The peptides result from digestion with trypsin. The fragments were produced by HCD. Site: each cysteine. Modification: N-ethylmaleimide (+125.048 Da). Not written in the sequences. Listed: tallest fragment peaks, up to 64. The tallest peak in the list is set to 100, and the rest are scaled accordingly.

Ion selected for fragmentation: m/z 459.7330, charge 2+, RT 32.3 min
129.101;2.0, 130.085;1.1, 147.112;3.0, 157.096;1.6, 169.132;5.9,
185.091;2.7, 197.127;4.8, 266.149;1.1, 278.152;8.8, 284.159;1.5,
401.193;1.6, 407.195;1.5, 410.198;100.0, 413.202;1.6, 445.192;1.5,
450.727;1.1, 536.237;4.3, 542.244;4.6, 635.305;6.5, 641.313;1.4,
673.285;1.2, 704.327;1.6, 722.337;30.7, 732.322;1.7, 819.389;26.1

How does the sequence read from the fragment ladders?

The 2+ precursor ion, m/z 459.7330, has neutral mass 917.451 Da.

y ions read from the C-terminal end; the starting point is water plus a proton (19.018):
y1 147.112: +128.094 = K
y2 278.152: +131.040 = M
y3 407.195: +129.043 = E
y4 536.237: +129.042 = E
y5 635.305: +99.068 = V
y6 722.337: +87.032 = S
y7 819.389: +97.052 = P
Last y -> MH+ (whole peptide): 99.07 = V

We read the b series from the N-terminus, starting from a proton (1.007):
b2 197.127: +196.120 = a gap that fits P + V (order open)
b3 284.159: +87.032 = S
b 641.313: +357.154 = a stretch that the mass alone does not identify
The gap from the last b ion to the whole peptide (MH+, less water) is 259.14, which corresponds to a gap that fits K + M (order open)

Peptide: VPSVEEMK | calculated mass: 917.453 Da.

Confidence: 0.99
Peaks accounted for:
- y7++, 410.20
- y6, 722.34
- y7, 819.39
- y2, 278.15
- y5, 635.31
- a2, 169.13
- b2, 197.13
- int PSVEE, 542.24
- y4, 536.24
- y1, 147.11
- int PS, 185.09
- y1-H2O, 129.10
- y7-H2O++, 401.19
- int PS-CO, 157.10
- y6-H2O, 704.33
- int PSVE, 413.20
- y3, 407.20
- b3, 284.16
- int SVEE, 445.19
- b6, 641.31
- int PSVEEM, 673.29
- parent-H2O++, 450.73
- y1-NH3, 130.09
- b3-H2O, 266.15